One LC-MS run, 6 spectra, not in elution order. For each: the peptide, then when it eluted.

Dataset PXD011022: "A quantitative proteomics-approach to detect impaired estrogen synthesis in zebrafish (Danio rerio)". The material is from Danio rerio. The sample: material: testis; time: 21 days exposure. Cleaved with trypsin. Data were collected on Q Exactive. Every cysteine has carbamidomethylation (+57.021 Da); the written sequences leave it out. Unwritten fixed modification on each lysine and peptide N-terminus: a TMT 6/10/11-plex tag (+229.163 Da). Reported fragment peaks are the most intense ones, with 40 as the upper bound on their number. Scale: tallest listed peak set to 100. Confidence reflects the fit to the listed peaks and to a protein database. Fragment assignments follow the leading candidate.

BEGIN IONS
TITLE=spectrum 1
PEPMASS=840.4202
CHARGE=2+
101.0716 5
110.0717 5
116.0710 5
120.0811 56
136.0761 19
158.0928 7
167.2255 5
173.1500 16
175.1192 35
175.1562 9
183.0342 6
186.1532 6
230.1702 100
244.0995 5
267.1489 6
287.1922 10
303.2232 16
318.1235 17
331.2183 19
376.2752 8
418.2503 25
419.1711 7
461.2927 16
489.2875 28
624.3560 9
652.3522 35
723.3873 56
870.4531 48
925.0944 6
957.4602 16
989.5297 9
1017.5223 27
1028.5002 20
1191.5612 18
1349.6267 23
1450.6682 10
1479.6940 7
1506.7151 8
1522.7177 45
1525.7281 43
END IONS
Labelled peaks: 175.1192 [y1 +R] | 957.4602 [y7] | 1028.5002 [y8 +A] | 1191.5612 [y9 +Y] | 1349.6267 [y11 +SA] | 331.2183 [b1 +T] | 418.2503 [b2 +S] | 489.2875 [b3 +A] | 652.3522 [b4 +Y] | 723.3873 [b5 +A] | 870.4531 [b6 +F] | 1017.5223 [b7 +F] | 158.0928 [y1-NH3] | 318.1235 [y2-NH3] | 419.1711 [y3-NH3] | 303.2232 [a1] | 461.2927 [a3] | 624.3560 [a4] | 989.5297 [a7] | 101.0716 [imm(Q)] | 120.0811 [imm(F)] | 136.0761 [imm(Y)] | 230.1702 [intact tag]
Top candidate: TSAYAFFVQTCR 99%
RT (min): 55.4

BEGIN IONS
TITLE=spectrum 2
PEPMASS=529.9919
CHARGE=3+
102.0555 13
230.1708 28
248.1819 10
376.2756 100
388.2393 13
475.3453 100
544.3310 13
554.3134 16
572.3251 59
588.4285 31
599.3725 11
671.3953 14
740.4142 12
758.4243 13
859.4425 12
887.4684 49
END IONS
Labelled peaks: 376.2756 [y1 +K] | 475.3453 [y2 +V] | 588.4285 [y3 +I] | 388.2393 [b2 +TG] | 572.3251 [b4 +PS] | 671.3953 [b5 +V] | 758.4243 [b6 +S] | 887.4684 [b7 +E] | 554.3134 [b4-H2O] | 740.4142 [b6-H2O] | 544.3310 [a4] | 102.0555 [imm(E)] | 230.1708 [intact tag]
Top candidate: TGPSVSELIVK 99%
RT (min): 47.0

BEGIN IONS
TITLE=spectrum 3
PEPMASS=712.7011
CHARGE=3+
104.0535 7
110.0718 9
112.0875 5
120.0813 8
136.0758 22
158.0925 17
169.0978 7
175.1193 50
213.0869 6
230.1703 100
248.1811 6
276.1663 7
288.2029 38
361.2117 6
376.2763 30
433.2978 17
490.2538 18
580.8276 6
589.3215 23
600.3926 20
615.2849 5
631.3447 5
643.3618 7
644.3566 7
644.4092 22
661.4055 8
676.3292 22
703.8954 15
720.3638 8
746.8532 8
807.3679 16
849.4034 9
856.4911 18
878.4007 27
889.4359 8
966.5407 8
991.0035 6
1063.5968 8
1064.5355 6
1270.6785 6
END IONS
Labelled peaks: 175.1193 [y1 +R] | 288.2029 [y2 +L] | 644.4092 [y6] | 856.4911 [y8 +PD] | 644.3566 [y12²⁺] | 361.2117 [b1 +M] | 490.2538 [b2 +E] | 589.3215 [b3 +V] | 720.3638 [b4 +M] | 849.4034 [b5 +E] | 746.8532 [b11²⁺] | 889.4359 [b14²⁺ +LTA] | 158.0925 [y1-NH3] | 1270.6785 [y12-NH3] | 104.0535 [imm(M)] | 112.0875 [imm(R-NH3)] | 230.1703 [intact tag]
Top candidate: MEVMETSSRPDLTAALR 99%
RT (min): 42.1

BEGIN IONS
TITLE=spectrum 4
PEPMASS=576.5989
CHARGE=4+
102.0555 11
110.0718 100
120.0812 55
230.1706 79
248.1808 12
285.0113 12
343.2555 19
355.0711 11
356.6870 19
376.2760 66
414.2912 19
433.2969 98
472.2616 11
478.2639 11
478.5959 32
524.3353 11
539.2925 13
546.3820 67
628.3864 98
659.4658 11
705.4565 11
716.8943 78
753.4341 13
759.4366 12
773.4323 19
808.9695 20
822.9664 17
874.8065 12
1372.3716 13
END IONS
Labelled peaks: 376.2760 [y1 +K] | 433.2969 [y2 +G] | 546.3820 [y3 +L] | 659.4658 [y4 +I] | 705.4565 [y11²⁺] | 343.2555 [b1 +L] | 414.2912 [b2 +A] | 628.3864 [b4 +VD] | 716.8943 [b11²⁺] | 478.2639 [b11³⁺] | 773.4323 [b12²⁺ +L] | 822.9664 [b13²⁺ +V] | 102.0555 [imm(E)] | 110.0718 [imm(H)] | 230.1706 [intact tag]
Top candidate: LAVDHEAVRPDLVILGK 99%
RT (min): 58.9

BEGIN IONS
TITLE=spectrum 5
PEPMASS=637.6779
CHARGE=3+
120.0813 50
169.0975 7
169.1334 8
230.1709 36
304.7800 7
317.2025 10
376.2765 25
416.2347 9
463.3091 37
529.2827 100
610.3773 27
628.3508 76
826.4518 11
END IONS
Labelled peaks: 376.2765 [y1 +K] | 463.3091 [y2 +S] | 610.3773 [y3 +F] | 826.4518 [y5 +SE] | 317.2025 [b1 +S] | 529.2827 [b3 +PD] | 628.3508 [b4 +V] | 120.0813 [imm(F)] | 230.1709 [intact tag]
Top candidate: SPDVPVNFSEFSK 99%
RT (min): 62.1

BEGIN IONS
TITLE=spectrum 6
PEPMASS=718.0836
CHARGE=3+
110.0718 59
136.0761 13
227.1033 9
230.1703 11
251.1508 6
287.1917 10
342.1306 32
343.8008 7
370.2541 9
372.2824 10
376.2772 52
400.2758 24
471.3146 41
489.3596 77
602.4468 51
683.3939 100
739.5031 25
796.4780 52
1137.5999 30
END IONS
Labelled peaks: 376.2772 [y1 +K] | 489.3596 [y2 +I] | 602.4468 [y3 +L] | 739.5031 [y4 +H] | 370.2541 [y4²⁺] | 287.1917 [b1 +G] | 400.2758 [b2 +L] | 471.3146 [b3 +A] | 683.3939 [b5 +PD] | 796.4780 [b6 +L] | 1137.5999 [b9 +PED] | 372.2824 [a2] | 227.1033 [int(PE)] | 251.1508 [int(HL)] | 342.1306 [int(PED)] | 110.0718 [imm(H)] | 136.0761 [imm(Y)] | 230.1703 [intact tag]
Top candidate: GLAPDLPEDLYHLIK 99%
RT (min): 111.7